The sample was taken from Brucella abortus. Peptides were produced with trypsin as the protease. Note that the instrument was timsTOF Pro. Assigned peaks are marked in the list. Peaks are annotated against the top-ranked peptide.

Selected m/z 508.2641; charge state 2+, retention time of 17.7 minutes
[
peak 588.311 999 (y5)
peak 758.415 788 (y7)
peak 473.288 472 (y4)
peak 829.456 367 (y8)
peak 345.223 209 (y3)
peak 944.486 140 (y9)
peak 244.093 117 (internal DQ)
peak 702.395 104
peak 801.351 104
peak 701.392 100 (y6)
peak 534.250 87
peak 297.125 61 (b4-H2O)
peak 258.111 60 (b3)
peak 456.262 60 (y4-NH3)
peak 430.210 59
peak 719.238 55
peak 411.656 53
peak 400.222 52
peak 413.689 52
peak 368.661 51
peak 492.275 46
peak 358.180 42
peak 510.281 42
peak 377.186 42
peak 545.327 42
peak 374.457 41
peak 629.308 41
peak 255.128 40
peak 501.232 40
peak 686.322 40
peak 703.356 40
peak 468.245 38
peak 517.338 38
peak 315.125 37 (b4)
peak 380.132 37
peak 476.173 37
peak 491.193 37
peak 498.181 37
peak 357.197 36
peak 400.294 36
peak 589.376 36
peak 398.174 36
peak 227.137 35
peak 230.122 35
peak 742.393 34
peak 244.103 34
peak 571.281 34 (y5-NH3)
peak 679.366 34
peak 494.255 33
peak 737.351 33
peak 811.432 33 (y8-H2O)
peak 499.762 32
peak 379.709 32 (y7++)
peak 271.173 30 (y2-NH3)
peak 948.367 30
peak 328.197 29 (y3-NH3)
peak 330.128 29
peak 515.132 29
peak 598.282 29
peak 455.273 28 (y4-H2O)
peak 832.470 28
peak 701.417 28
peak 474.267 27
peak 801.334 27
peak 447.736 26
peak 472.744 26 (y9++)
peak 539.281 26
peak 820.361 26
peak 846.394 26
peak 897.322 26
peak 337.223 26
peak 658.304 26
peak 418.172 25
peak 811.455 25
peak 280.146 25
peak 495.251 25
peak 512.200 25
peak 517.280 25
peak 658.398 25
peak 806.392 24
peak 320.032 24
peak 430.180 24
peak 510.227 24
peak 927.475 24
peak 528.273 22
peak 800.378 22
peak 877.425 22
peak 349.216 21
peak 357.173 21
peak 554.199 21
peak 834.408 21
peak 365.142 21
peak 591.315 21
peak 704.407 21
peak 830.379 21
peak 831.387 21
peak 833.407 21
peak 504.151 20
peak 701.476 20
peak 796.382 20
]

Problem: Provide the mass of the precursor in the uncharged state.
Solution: Taking the proton mass 1.00728 off the m/z and then multiplying by 2 gives 1014.514 Da.

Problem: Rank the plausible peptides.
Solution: ADAGIDQGLR (99%)

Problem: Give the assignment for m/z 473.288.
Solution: Peak m/z 473.288 -> y4: the last 4 residues (QGLR), charge 1+.

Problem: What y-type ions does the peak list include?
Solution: y3, y4, y5, y6, y7, y8 and y9.